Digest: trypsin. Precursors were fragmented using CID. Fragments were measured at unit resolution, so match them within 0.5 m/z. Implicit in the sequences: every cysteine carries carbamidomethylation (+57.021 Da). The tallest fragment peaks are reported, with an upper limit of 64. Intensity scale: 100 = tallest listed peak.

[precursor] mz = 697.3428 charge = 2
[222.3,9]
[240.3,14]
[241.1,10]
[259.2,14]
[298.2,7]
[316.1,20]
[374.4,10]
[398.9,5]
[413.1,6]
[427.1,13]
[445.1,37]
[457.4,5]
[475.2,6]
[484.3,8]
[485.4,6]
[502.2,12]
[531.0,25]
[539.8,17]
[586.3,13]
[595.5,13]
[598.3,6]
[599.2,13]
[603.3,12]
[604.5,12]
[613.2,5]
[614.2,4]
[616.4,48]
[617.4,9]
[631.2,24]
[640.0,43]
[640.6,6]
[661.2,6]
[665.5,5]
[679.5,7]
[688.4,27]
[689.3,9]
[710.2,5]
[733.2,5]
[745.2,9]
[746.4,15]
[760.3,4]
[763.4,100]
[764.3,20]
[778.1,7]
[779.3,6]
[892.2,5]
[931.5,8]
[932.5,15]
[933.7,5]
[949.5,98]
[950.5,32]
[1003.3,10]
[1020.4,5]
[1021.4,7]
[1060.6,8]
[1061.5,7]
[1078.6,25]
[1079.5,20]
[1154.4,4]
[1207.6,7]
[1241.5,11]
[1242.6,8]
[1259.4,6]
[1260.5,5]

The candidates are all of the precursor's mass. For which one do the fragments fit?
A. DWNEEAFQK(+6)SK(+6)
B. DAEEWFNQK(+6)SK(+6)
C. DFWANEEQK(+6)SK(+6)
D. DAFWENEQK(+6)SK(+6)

Answer B: DAEEWFNQK(+6)SK(+6). Ion matches (b and y): 9 for A, 20 for B, 12 for C and 16 for D.

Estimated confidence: 99%
What each peak is: 240.3 [y2], 298.2 [b3-H2O], 316.1 [b3], 374.4 [y3], 427.1 [b4-H2O], 445.1 [b4], 475.2 [y7++], 484.3 [y4-H2O], 502.2 [y4], 539.8 [y8++], 595.5 [y9-H2O++], 598.3 [y5-H2O], 613.2 [b5-H2O], 616.4 [y5], 617.4 [y5 isotope], 631.2 [b5], 640.0 [y10++], 688.4 [precursor-H2O++], 746.4 [y6-NH3], 760.3 [b6-H2O], 763.4 [y6], 764.3 [y6 isotope], 778.1 [b6], 892.2 [b7], 931.5 [y7-H2O], 932.5 [y7-NH3], 949.5 [y7], 950.5 [y7 isotope], 1003.3 [b8-NH3], 1020.4 [b8], 1060.6 [y8-H2O], 1078.6 [y8], 1079.5 [y8 isotope], 1154.4 [b9], 1207.6 [y9], 1241.5 [b10], 1242.6 [b10 isotope]